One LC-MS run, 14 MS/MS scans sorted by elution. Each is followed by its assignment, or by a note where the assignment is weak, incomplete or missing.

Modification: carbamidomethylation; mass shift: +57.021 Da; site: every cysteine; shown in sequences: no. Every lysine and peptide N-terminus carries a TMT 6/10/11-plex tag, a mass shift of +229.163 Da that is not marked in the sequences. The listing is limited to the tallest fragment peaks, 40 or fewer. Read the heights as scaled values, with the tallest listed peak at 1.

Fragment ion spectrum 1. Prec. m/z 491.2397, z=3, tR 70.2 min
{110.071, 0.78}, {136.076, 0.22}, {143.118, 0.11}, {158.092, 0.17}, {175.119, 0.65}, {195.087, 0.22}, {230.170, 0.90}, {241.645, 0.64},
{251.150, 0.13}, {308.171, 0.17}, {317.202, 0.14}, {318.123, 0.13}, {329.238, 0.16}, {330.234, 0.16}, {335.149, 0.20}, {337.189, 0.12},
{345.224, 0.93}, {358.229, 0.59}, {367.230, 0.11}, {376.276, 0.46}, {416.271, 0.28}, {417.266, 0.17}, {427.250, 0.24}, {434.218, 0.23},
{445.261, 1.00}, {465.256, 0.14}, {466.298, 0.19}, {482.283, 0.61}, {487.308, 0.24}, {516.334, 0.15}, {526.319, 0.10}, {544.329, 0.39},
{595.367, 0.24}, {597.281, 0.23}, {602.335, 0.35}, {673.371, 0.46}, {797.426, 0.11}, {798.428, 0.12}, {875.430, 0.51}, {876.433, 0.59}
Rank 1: SVADSGEYVCR
ID confidence: secure
Fragment ions: {"intact tag": 230.170, "y1": 175.119, "b7": 875.430, "b4": 602.335, "b2": 416.271, "b3": 487.308, "y3": 434.218, "y4": 597.281, "Y immonium": 136.076, "y2": 335.149, "y1-NH3": 158.092, "b1": 317.202, "y2-NH3": 318.123}

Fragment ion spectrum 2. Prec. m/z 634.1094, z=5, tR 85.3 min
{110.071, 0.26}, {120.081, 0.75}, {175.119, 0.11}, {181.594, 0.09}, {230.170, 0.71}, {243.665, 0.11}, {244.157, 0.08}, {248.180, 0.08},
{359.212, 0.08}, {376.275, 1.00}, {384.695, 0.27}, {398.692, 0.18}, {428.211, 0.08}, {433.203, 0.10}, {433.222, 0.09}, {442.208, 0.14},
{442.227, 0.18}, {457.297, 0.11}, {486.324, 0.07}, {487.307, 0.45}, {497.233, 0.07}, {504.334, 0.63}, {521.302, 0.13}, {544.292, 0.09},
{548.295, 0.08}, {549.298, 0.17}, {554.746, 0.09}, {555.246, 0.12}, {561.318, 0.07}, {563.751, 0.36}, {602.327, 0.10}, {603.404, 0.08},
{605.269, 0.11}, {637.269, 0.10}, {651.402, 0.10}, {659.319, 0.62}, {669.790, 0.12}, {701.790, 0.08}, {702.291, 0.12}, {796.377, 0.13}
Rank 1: EGQDHSQDM[+15.9949]ELVETRPSGDGTFQK as its M+1 isotope
ID confidence: probable
Fragment ions: {"y1": 376.275, "F immonium": 120.081, "intact tag": 230.170, "y2": 504.334, "b4": 659.319, "y2-NH3": 487.307, "b8^2+": 563.751, "H immonium": 110.071, "b5^2+": 398.692, "b6^2+": 442.208, "b5": 796.377, "b8-H2O^2+ isotope": 555.246, "b10^2+ isotope": 702.291, "y3": 651.402, "b6-H2O^2+": 433.203, "b9^2+": 637.269, "b3": 544.292, "b8-H2O^2+": 554.746, "y2-NH3^2+": 244.157, "b1": 359.212, "b10^2+": 701.790, "y2-H2O": 486.324, "b7-H2O^2+": 497.233}

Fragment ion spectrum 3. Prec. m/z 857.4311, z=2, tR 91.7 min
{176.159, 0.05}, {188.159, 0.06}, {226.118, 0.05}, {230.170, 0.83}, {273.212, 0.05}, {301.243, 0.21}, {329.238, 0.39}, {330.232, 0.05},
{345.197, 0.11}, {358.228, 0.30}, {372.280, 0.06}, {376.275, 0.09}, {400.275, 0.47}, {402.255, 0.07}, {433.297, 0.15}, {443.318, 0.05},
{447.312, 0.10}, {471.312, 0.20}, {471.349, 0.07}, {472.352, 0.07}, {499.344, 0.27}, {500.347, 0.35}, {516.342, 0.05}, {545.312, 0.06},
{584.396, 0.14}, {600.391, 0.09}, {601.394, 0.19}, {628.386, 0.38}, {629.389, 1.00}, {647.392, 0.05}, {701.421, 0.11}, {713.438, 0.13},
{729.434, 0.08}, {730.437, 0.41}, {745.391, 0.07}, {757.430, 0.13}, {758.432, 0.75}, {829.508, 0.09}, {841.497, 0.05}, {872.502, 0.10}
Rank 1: DLSAEYEEN[+0.9840]GK
ID confidence: uncertain
Fragment ions: {"intact tag": 230.170, "y2": 433.297, "b1": 345.197, "y1": 376.275, "b5": 745.391, "b3": 545.312}

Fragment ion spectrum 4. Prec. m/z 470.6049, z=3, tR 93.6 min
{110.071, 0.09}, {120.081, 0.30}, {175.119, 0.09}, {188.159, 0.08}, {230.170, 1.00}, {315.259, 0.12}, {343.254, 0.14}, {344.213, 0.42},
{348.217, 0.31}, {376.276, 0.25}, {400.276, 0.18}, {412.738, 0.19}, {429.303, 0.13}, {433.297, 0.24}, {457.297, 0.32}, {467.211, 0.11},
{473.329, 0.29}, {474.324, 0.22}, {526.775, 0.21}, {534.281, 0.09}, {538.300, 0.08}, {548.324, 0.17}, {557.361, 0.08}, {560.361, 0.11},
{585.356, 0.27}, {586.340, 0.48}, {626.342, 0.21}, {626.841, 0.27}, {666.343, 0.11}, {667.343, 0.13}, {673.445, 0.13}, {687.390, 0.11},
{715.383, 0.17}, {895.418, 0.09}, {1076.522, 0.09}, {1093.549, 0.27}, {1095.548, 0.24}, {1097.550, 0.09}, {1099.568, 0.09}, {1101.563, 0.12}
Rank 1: LGADEISPK plus a sodium ion in place of a proton (+21.982 Da), site not determined
ID confidence: probable
Fragment ions: {"intact tag": 230.170, "b4": 586.340, "y2": 473.329, "y1": 376.276, "y5^2+": 412.738, "b2": 400.276, "b1": 343.254, "y4": 673.445, "a1": 315.259, "y3": 560.361, "y8^2+": 534.281}

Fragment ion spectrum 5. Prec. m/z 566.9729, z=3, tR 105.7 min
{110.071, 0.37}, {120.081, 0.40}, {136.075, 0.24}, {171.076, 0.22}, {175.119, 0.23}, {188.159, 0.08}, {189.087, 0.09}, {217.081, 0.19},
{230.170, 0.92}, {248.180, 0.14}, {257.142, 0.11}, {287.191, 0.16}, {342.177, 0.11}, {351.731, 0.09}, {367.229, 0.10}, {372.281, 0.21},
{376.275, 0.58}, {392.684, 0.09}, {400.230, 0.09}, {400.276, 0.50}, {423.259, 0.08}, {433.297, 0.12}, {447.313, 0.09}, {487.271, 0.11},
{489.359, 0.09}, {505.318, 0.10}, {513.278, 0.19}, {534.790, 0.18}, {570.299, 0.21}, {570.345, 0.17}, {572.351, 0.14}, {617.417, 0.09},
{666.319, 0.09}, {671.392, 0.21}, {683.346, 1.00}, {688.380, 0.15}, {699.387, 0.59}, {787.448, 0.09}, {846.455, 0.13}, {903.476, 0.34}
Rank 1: GIP[+15.9949]GEFGLP[+15.9949]GP[+15.9949]AGPR
ID confidence: favoured
Runners-up: GIP[+15.9949]GEFGLP[+15.9949]GPAGP[+15.9949]R [outside chance]
The fragments leave the site open.
Fragment ions (first sequence): {"y7": 683.346, "intact tag": 230.170, "b5": 699.387, "b2": 400.276, "F immonium": 120.081, "b7": 903.476, "y1": 175.119, "int(P[+15.9949]G)": 171.076, "a2": 372.281, "y6": 570.299, "a5": 671.392, "y5": 513.278, "b4": 570.345, "b1": 287.191, "b6": 846.455, "y5^2+": 257.142, "y7^2+": 342.177, "y7-NH3": 666.319, "y4": 400.230}

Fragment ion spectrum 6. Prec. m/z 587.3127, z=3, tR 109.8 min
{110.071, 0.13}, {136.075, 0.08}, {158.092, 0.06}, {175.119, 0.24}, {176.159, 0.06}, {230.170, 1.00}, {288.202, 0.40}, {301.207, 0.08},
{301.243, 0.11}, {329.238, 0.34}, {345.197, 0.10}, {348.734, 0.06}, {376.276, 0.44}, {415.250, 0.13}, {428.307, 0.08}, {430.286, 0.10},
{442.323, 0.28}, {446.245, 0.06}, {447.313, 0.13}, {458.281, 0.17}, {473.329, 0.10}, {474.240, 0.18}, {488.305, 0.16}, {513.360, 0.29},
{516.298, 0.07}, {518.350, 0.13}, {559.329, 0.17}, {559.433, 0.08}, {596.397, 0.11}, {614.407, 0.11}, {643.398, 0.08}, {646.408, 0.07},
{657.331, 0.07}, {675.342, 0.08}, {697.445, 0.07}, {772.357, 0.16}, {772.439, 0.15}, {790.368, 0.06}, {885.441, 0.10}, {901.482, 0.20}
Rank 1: VIATTCLD[-18.0106]GSQDLR
ID confidence: uncertain
Runners-up: VIATTCLDGS[-18.0106]QDLR [outside chance]; VIATT[-18.0106]CLDGSQDLR [outside chance]; VIATTCLDGSQD[-18.0106]LR [outside chance]
The fragments leave the site open.
Fragment ions (first sequence): {"intact tag": 230.170, "y2": 288.202, "b1": 329.238, "b3": 513.360, "b2": 442.323, "y1": 175.119, "y7": 772.357, "b4": 614.407, "a1": 301.243, "b4-H2O": 596.397, "y8": 885.441, "y6": 675.342, "b5-H2O": 697.445, "y6-H2O": 657.331, "y1-NH3": 158.092}

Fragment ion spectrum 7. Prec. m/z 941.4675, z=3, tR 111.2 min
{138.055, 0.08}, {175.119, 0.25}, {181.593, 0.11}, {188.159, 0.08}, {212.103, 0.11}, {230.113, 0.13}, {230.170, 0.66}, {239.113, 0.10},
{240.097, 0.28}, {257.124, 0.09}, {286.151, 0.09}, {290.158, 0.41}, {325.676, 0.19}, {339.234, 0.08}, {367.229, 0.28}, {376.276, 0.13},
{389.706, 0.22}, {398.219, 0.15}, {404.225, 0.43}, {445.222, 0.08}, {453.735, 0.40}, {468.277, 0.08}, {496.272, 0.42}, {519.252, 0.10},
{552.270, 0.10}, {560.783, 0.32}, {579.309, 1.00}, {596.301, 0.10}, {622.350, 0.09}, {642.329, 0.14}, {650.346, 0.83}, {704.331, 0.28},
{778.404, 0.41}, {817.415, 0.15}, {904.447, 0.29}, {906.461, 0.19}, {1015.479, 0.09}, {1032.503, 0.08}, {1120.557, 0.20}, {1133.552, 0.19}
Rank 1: HET[-18.0106]AQQVDALEQQTQSLGQDTQR
ID confidence: probable
Fragment ions: {"b3": 579.309, "b4": 650.346, "intact tag": 230.170, "y3": 404.225, "b2": 496.272, "b3^2+": 290.158, "b5": 778.404, "b6^2+": 453.735, "b8^2+": 560.783, "y8": 904.447, "y6": 704.331, "b1": 367.229, "y1": 175.119, "b5^2+": 389.706, "b8": 1120.557, "y10": 1133.552, "b4^2+": 325.676, "b6": 906.461, "y7": 817.415, "int(QT)": 230.113, "int(QT-H2O)": 212.103, "b9^2+": 596.301, "y4": 519.252, "b8-NH3^2+": 552.270, "y2-NH3": 286.151, "int(QQ)": 257.124, "y9-NH3": 1015.479, "a4": 622.350, "a2": 468.277, "a1": 339.234, "y9": 1032.503, "b6-NH3^2+": 445.222}

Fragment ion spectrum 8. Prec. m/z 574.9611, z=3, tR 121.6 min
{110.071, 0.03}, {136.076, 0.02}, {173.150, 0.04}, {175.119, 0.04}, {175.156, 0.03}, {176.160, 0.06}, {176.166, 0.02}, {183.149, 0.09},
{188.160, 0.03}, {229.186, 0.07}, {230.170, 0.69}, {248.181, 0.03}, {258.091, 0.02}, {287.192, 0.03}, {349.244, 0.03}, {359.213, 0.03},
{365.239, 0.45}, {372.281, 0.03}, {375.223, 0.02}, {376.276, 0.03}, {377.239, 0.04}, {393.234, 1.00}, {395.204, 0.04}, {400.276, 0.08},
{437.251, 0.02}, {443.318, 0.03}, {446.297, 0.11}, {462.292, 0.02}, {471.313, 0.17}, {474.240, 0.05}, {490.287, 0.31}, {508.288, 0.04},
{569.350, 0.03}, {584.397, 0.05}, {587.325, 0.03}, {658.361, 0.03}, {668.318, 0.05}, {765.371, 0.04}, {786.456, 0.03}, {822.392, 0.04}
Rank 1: GLALSDN[+0.9840]GPCLGYR
ID confidence: secure
Fragment ions: {"intact tag": 230.170, "b3": 471.313, "b2": 400.276, "b4": 584.397, "y5": 668.318, "y7": 822.392, "y1": 175.119, "y3": 395.204, "y4": 508.288, "y6": 765.371, "a2": 372.281, "b6": 786.456, "a3": 443.318, "b1": 287.192, "Y immonium": 136.076}

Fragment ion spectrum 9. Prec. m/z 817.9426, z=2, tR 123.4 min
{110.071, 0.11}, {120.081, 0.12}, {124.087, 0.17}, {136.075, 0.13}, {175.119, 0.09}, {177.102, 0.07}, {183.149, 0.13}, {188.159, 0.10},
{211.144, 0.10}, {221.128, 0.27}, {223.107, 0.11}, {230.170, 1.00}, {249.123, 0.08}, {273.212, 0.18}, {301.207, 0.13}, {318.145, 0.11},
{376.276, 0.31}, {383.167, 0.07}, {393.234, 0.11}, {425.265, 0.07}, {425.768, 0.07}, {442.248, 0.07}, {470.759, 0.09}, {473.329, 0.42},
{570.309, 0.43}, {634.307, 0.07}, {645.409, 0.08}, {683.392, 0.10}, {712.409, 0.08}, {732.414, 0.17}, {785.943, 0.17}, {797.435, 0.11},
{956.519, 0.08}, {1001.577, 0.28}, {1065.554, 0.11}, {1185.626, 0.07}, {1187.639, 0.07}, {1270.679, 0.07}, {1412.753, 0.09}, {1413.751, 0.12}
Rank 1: AM[+15.9949]ADINERPIIF
ID confidence: favoured
Fragment ions: {"intact tag": 230.170, "b4-CH4SO": 570.309, "y8": 1001.577, "a1": 273.212, "parent-CH4SO^2+": 785.943, "b1": 301.207, "F immonium": 120.081, "b6-CH4SO": 797.435, "b5-CH4SO": 683.392, "y5": 645.409, "b4": 634.307, "y10": 1187.639, "y11-CH4SO": 1270.679}

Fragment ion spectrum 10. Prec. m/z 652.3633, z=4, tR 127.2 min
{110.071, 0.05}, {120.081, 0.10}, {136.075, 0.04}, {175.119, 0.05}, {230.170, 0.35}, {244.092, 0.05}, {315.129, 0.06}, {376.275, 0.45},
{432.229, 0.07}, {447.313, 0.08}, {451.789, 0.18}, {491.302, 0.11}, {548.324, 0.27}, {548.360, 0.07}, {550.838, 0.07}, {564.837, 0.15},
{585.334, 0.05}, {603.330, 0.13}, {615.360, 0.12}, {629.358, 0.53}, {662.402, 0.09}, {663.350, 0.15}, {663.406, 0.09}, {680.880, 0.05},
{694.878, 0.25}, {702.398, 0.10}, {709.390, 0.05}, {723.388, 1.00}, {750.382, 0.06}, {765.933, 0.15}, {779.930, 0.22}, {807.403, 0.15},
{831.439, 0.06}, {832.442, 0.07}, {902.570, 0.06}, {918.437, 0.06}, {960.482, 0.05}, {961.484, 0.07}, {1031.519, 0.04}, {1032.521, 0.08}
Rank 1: SDKLPEEMGLLQGSN[+0.9840]GDK
ID confidence: probable
Fragment ions: {"b9^2+": 723.388, "b7^2+": 629.358, "y1": 376.275, "intact tag": 230.170, "y3": 548.324, "b8^2+": 694.878, "b10^2+": 779.930, "b4^2+": 451.789, "b6^2+": 564.837, "y6": 807.403, "y4": 663.350, "y2": 491.302, "b2": 432.229, "y5": 750.382, "y7-NH3": 918.437, "b4": 902.570, "y8-NH3": 1031.519}

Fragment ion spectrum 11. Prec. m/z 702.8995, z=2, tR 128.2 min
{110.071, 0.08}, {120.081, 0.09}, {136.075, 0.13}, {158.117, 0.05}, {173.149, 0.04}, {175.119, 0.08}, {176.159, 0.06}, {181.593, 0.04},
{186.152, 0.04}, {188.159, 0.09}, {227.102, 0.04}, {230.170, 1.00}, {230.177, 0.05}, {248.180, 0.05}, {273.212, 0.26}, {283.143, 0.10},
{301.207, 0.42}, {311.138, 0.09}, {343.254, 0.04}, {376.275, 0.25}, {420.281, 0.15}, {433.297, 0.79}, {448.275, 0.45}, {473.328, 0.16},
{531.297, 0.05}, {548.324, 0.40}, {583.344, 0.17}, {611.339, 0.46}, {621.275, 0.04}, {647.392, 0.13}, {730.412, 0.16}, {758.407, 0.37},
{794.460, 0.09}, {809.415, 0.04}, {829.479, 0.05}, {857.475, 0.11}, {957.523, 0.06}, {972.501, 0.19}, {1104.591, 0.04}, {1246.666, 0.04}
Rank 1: AFYFVN[+0.9840]GK
ID confidence: secure
Fragment ions: {"intact tag": 230.170, "y2": 433.297, "b3": 611.339, "b2": 448.275, "b1": 301.207, "y3": 548.324, "b4": 758.407, "a1": 273.212, "y1": 376.275, "b6": 972.501, "a3": 583.344, "a4": 730.412, "a2": 420.281, "y4": 647.392, "Y immonium": 136.075, "b5": 857.475, "int(FY-CO)": 283.143, "F immonium": 120.081, "y5": 794.460, "int(FY)": 311.138, "y6": 957.523, "a5": 829.479, "y3-NH3": 531.297, "y7": 1104.591}

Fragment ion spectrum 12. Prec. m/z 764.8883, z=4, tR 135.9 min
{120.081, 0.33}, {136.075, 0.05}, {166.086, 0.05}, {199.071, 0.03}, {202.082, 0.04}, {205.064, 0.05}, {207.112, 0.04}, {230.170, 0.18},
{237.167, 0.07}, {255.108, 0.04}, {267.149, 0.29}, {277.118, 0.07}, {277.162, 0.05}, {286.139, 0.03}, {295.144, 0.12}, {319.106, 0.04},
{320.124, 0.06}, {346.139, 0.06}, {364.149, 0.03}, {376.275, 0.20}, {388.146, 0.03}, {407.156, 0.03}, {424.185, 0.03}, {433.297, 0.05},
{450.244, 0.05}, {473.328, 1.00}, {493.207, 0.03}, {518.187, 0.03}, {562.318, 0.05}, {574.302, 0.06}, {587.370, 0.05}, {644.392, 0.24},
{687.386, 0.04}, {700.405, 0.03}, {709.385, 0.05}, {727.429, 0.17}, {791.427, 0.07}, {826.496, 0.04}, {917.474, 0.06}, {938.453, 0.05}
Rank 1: SWVQFNSNSQLM[+15.9949]YGLPDSSHVGK as its M+1 isotope
ID confidence: outside chance
Runners-up: MATTATCTRFTDDYQLFEELGK [outside chance]; SWVQFNSNSQLMYGLP[+15.9949]DSSHVGK as its M+1 isotope [outside chance]
Fragment ions (first sequence): {"F immonium": 120.081, "y1": 376.275, "intact tag": 230.170, "Y immonium": 136.075, "y2": 433.297}

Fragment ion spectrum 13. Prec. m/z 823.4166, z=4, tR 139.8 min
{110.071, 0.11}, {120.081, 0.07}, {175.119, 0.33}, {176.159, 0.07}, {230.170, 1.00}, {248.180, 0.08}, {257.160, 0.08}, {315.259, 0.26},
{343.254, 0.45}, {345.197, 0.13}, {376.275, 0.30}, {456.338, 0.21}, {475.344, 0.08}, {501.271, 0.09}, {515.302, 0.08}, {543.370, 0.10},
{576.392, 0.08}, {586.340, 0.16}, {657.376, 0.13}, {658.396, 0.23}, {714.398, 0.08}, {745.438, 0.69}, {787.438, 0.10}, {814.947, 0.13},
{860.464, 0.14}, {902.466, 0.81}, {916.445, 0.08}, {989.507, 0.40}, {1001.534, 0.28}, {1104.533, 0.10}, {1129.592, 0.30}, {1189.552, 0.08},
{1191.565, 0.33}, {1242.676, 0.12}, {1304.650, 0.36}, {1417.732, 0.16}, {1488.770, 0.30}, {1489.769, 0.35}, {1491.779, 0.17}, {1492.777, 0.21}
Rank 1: N[+0.9840]GLAAGSGESDIGPNGDGSFHAWSSLTVK
ID confidence: probable
Fragment ions: {"intact tag": 230.170, "y1": 376.275, "b4": 586.340, "b1": 345.197, "b5": 657.376, "H immonium": 110.071, "y3": 576.392, "b3": 515.302, "y2": 475.344, "b6": 714.398, "b11": 1189.552, "F immonium": 120.081}

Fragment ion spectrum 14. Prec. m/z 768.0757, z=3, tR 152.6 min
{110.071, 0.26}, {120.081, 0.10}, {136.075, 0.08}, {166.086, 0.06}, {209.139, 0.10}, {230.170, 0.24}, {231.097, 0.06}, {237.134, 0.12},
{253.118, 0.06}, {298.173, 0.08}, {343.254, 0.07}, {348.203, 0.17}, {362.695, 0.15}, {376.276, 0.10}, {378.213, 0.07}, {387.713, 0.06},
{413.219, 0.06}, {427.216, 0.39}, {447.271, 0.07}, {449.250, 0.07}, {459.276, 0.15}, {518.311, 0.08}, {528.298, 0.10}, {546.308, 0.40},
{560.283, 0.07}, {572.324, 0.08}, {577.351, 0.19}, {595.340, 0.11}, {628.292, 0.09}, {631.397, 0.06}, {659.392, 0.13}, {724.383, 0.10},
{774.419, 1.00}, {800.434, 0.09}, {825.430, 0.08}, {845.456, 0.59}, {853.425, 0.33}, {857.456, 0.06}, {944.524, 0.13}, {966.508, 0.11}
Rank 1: TGASIDAVTESGLTPLHVASF
ID confidence: probable
Fragment ions: {"b6": 774.419, "b7": 845.456, "b4": 546.308, "H immonium": 110.071, "intact tag": 230.170, "int(PLH)": 348.203, "b3": 459.276, "b8": 944.524, "b5": 659.392, "int(HV)": 237.134, "int(HV-CO)": 209.139, "b4-H2O": 528.298, "F immonium": 120.081, "a4": 518.311, "y5": 560.283, "int(PLHV)": 447.271, "int(TPLH)": 449.250, "a5": 631.397, "int(TE)": 231.097, "y2": 253.118, "y1": 166.086}

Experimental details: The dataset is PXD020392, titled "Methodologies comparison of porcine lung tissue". Origin (species): Sus scrofa domesticus. Sample conditions: material: lung tissue; tmt mix: control and hydrogen sulfide inhalation lung samples; fraction: fraction 4. Digested with trypsin. MS2 spectra: HCD, acquired on Orbitrap Fusion Lumos.